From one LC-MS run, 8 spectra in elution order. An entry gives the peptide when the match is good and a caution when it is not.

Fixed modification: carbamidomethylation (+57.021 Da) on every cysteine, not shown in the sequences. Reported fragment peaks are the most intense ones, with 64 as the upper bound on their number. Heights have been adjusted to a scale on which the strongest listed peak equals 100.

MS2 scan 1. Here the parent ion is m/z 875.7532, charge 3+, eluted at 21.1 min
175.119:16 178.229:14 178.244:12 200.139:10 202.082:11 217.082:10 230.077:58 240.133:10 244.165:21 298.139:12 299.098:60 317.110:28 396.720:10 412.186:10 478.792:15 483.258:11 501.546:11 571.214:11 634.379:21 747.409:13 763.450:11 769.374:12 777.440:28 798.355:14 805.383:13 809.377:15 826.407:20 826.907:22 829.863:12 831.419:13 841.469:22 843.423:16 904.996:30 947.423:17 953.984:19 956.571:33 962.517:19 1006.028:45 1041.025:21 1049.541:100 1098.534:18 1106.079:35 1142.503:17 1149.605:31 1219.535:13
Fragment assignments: 244.165 -> y2 +PK, 634.379 -> y5 +PHR, 956.571 -> y8 +PPK, 478.792 -> y8++, 953.984 -> y16++, 1098.534 -> y19++ +SSD, 230.077 -> b2 +ND, 317.110 -> b3 +S, 904.996 -> y16-H3PO4++, 962.517 -> y17-H3PO4++, 1006.028 -> y18-H3PO4++, 1049.541 -> y19-H3PO4++, 1106.079 -> y20-H3PO4++, 1149.605 -> y21-H3PO4++, 299.098 -> b3-H2O, 412.186 -> b4-H2O, 202.082 -> a2, 217.082 -> int. SE
Match: NDSLSSDQSESVRPS(ph)PPKPHRPK - moderate, 75%; or NDSLSSDQS(ph)ESVRPSPPKPHRPK - very low, 5%; or NDSLSSDQSES(ph)VRPSPPKPHRPK - very low, 5%

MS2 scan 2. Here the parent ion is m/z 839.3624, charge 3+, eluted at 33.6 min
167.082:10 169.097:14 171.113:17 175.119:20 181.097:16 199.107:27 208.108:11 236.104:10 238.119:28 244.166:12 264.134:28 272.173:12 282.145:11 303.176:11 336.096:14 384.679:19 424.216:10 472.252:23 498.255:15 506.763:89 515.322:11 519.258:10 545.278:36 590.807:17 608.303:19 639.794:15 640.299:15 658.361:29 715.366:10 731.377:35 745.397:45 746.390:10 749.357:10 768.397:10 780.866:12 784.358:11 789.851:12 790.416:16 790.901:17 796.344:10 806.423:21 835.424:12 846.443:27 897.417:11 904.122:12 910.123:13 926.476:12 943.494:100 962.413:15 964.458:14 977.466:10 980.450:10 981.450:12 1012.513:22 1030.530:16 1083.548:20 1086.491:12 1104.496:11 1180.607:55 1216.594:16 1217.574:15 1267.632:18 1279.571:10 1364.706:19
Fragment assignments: 175.119 -> y1 +R, 303.176 -> y3 +GA, 545.278 -> y5 +NQ, 658.361 -> y6 +L, 745.397 -> y7 +S, 846.443 -> y8 +T, 943.494 -> y9 +P, 472.252 -> y9++, 639.794 -> y12++ +PAS(ph), 926.476 -> y9-NH3, 1012.513 -> y10-H3PO4, 506.763 -> y10-H3PO4++, 1083.548 -> y11-H3PO4, 1180.607 -> y12-H3PO4, 590.807 -> y12-H3PO4++, 1267.632 -> y13-H3PO4, 731.377 -> y15-H3PO4++, 424.216 -> b5-H2O, 169.097 -> int. AP, 171.113 -> int. PT-CO, 181.097 -> int. PT-H2O, 199.107 -> int. PT, 264.134 -> int. PPS-H2O, 282.145 -> int. PPS, 336.096 -> int. PAS(ph), 640.299 -> y12++ M+1
Match: AAPTTSSSSS(ph)PPSPAS(ph)PTSLNQGAR - low, 40%; or AAPTTSSS(ph)SSPPSPAS(ph)PTSLNQGAR - very low, 15%; or AAPTTSS(ph)SSSPPSPAS(ph)PTSLNQGAR - very low, 10%; or AAPTTS(ph)SSSSPPSPAS(ph)PTSLNQGAR - very low, 10%; or none of these - very low, 25%

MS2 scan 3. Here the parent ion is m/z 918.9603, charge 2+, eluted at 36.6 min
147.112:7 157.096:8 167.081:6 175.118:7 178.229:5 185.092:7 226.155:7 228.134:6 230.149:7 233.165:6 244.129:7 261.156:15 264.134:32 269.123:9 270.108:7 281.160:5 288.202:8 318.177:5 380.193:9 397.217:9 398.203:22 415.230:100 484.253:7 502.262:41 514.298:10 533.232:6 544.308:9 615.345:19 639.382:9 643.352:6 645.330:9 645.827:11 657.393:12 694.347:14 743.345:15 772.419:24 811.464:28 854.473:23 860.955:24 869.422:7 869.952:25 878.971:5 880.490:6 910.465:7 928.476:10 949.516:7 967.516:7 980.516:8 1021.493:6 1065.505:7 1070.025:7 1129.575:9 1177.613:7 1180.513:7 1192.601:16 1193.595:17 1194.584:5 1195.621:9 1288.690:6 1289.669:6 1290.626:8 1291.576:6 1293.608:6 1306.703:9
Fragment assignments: 147.112 -> y1 +K, 261.156 -> y2 +N, 318.177 -> y3 +G, 415.230 -> y4 +P, 502.262 -> y5 +S, 615.345 -> y6 +L, 811.464 -> y8 +PV, 1065.505 -> y10 +SS(ph), 1180.513 -> y11 +D, 1293.608 -> y12 +L, 869.422 -> y17++, 157.096 -> b2 +VG, 228.134 -> b3 +A, 544.308 -> b6 +STK, 657.393 -> b7 +L, 772.419 -> b8 +D, 244.129 -> y2-NH3, 397.217 -> y4-H2O, 484.253 -> y5-H2O, 880.490 -> y9-H3PO4, 967.516 -> y10-H3PO4, 1195.621 -> y12-H3PO4, 398.203 -> b5-H2O, 639.382 -> b7-H2O, 928.476 -> b10-H3PO4, 167.081 -> int. SP-H2O, 185.092 -> int. SP, 230.149 -> int. TK, 269.123 -> int. PGN
Match: VGASTKLDSS(ph)PVLSPGNK - high, 90%; or VGASTKLDS(ph)SPVLSPGNK - very low, 10%
Error: +1.7 ppm | Organism: Mus musculus | Residues whose order the peaks leave open: S4-K6, S9-S10, P11-V12

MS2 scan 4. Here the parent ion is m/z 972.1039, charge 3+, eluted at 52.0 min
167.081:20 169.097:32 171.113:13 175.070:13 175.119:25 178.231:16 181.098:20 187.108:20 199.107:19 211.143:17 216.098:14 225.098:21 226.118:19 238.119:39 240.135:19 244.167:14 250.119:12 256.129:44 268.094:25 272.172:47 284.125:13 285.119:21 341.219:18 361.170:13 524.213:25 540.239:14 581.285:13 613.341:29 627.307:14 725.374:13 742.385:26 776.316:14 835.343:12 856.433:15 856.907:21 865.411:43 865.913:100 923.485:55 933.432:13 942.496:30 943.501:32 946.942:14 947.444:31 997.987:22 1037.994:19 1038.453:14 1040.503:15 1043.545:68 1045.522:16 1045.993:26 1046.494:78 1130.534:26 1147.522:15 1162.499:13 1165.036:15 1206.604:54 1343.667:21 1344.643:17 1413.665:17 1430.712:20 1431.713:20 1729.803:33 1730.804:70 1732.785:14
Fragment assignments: 175.119 -> y1 +R, 272.172 -> y2 +P, 613.341 -> y5 +QNV, 742.385 -> y6 +E, 942.496 -> y8 +SL, 1043.545 -> y9 +T, 1206.604 -> y10 +Y, 1343.667 -> y11 +H, 1430.712 -> y12 +S, 1729.803 -> y15 +PSD, 865.411 -> y15++, 946.942 -> y16++ +Y, 1045.993 -> y18++ +PT, 175.070 -> b2 +SS, 361.170 -> b4 +VS, 1413.665 -> y12-NH3, 856.907 -> y15-NH3++, 256.129 -> b3-H2O, 943.501 -> y8 M+1, 947.444 -> y16++ M+1, 1431.713 -> y12 M+1
Match: SSVSQS(ph)PAPTYPSDSHYTSLEQNVPR - high, 95%
Error: +2.8 ppm | Organism: Mus musculus | Residues whose order the peaks leave open: V3-S4, Q5-A8, P9-T10, P12-D14, S19-L20, Q22-V24

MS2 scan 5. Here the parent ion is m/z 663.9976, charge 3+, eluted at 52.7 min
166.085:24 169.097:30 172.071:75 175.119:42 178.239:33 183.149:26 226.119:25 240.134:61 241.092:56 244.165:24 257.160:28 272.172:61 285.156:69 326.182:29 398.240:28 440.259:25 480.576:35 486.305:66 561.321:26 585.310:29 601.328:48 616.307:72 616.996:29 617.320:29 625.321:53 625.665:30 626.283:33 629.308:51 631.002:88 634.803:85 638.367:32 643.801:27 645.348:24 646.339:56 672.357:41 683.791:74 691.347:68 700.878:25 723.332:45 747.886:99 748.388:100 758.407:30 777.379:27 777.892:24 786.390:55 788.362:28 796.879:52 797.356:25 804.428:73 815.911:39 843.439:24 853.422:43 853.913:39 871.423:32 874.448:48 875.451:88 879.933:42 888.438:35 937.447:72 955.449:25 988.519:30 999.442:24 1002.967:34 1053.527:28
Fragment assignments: 175.119 -> y1 +R, 616.307 -> y5, 683.791 -> y11++, 796.879 -> y13++ +LI, 853.422 -> y14++ +I, 172.071 -> b2 +GN, 285.156 -> b3 +I, 398.240 -> b4 +I, 634.803 -> y11-H3PO4++, 691.347 -> y12-H3PO4++, 747.886 -> y13-H3PO4++, 788.362 -> y13-NH3++, 804.428 -> y14-H3PO4++, 257.160 -> a3, 748.388 -> y13-H3PO4++ M+1
Match: GNIILIPERSNS(ph)PENTR - moderate, 80%; or GNIILIPERS(ph)NSPENTR - very low, 10%
Organism: Mus musculus

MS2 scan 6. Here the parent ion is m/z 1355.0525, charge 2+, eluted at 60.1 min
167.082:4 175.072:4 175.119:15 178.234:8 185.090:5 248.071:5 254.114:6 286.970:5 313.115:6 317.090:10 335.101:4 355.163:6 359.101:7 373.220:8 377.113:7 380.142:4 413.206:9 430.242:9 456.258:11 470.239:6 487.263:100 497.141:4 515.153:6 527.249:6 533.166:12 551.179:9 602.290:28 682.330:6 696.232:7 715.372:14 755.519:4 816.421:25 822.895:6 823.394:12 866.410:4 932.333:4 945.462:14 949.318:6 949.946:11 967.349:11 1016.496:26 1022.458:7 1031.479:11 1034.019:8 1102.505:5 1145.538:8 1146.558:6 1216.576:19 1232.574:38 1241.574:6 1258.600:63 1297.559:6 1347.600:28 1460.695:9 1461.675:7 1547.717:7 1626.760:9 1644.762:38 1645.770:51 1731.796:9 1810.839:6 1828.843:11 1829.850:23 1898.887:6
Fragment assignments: 175.119 -> y1 +R, 373.220 -> y3 +PT, 430.242 -> y4 +G, 487.263 -> y5 +G, 602.290 -> y6 +D, 715.372 -> y7 +L, 816.421 -> y8 +T, 945.462 -> y9 +E, 1016.496 -> y10 +A, 1145.538 -> y11 +E, 1232.574 -> y12 +S, 1347.600 -> y13 +D, 1460.695 -> y14 +L, 1547.717 -> y15 +S, 1644.762 -> y16 +P, 822.895 -> y16++, 1731.796 -> y17 +S, 866.410 -> y17++, 1828.843 -> y18 +P, 175.072 -> b2 +SS, 335.101 -> b3 +C, 551.179 -> b5 +SE, 470.239 -> y5-NH3, 1626.760 -> y16-H2O, 1810.839 -> y18-H2O, 317.090 -> b3-H2O, 533.166 -> b5-H2O, 696.232 -> b6-H2O, 967.349 -> b9-H3PO4, 167.082 -> int. PS-H2O, 185.090 -> int. PS, 248.071 -> int. SC, 359.101 -> int. CSE-H2O, 377.113 -> int. CSE, 413.206 -> int. PSLD, 515.153 -> int. YS(ph)PS, 823.394 -> y16++ M+1, 1645.770 -> y16 M+1, 1829.850 -> y18 M+1
Match: SSCSEYS(ph)PSPSLDSEAETLDGGPTR - high, 90%
Error: +4.0 ppm | Organism: Mus musculus | Residues whose order the peaks leave open: S4-E5, Y6-S7, P23-T24

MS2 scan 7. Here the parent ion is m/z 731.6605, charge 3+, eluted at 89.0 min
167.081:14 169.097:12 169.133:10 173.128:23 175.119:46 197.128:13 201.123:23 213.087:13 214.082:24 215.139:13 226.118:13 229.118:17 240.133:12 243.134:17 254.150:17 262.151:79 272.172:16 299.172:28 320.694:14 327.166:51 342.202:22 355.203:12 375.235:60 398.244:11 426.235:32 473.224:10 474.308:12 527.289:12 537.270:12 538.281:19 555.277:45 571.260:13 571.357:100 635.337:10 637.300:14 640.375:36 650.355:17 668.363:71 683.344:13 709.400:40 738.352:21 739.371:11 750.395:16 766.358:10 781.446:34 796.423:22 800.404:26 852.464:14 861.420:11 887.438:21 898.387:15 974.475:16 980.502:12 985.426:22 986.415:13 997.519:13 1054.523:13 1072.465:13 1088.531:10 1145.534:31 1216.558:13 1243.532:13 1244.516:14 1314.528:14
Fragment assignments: 175.119 -> y1 +R, 262.151 -> y2 +S, 375.235 -> y3 +L, 474.308 -> y4 +V, 571.357 -> y5 +P, 738.352 -> y6 +S(ph), 898.387 -> y7 +C, 985.426 -> y8 +S, 1072.465 -> y9 +S, 1243.532 -> y12 +GGG, 1314.528 -> y13 +A, 640.375 -> y6-H3PO4, 320.694 -> y6-H3PO4++, 800.404 -> y7-H3PO4, 887.438 -> y8-H3PO4, 974.475 -> y9-H3PO4, 1088.531 -> y11-H3PO4, 1145.534 -> y12-H3PO4, 1216.558 -> y13-H3PO4, 214.082 -> b3-H3PO4, 327.166 -> b4-H3PO4, 426.235 -> b5-H3PO4, 555.277 -> b6-H3PO4, 668.363 -> b7-H3PO4, 781.446 -> b8-H3PO4, 861.420 -> b8-H2O, 169.133 -> int. PV-CO, 173.128 -> int. LS-CO, 197.128 -> int. PV, 201.123 -> int. LS, 215.139 -> int. EL-CO, 229.118 -> int. VE, 243.134 -> int. EL, 299.172 -> int. LAGG, 342.202 -> int. IVE
Match: SGS(ph)IVELLAGGGSSCS(ph)PVLSR - moderate, 65%; or S(ph)GSIVELLAGGGSSCS(ph)PVLSR - very low, 35%
Organism: Mus musculus

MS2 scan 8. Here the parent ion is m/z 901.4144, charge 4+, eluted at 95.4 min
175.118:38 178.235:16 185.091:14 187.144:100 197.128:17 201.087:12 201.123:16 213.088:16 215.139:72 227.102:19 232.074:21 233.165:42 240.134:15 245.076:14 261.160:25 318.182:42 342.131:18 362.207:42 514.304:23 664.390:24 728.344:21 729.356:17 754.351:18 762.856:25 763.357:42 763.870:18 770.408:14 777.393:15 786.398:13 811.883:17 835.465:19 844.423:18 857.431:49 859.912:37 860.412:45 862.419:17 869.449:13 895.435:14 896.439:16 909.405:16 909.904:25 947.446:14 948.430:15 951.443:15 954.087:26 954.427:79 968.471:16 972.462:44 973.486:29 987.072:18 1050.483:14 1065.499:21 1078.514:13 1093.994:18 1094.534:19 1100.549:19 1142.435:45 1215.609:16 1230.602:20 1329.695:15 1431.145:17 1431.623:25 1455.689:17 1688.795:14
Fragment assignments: 175.118 -> y1 +R, 770.408 -> y6, 857.431 -> y7 +S, 972.462 -> y8 +D, 1455.689 -> y12, 728.344 -> y12++, 215.139 -> b2 +TL, 362.207 -> b3 +F, 1100.549 -> b10, 762.856 -> y13-H3PO4++, 859.912 -> y15-H3PO4++, 895.435 -> y16-H3PO4++, 197.128 -> b2-H2O, 514.304 -> b5-H2O, 1230.602 -> b11-NH3, 187.144 -> a2, 318.182 -> int. FLG, 342.131 -> int. PDE, 763.357 -> y13-H3PO4++ M+1, 860.412 -> y15-H3PO4++ M+1
Match: TLFLGIPDENFEDHSAPPS(ph)PEEKDSGFFMLR - high, 90%
Error: +4.8 ppm | Organism: Mus musculus | Residues whose order the peaks leave open: T1-L2, L4-N10, F11-S19, P20-K23, G26-L30

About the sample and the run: Origin (species): Mus musculus. Conditions of this sample: strain: C57; material: sensorimotor cortex homogenate; treatment: alpha-synuclein preformed fibrils; time: 3 months post-injection; extract: phosphopeptide enrichment (PolyMAC). The digestion used trypsin. Instrument = Orbitrap Fusion Lumos; fragmentation = HCD.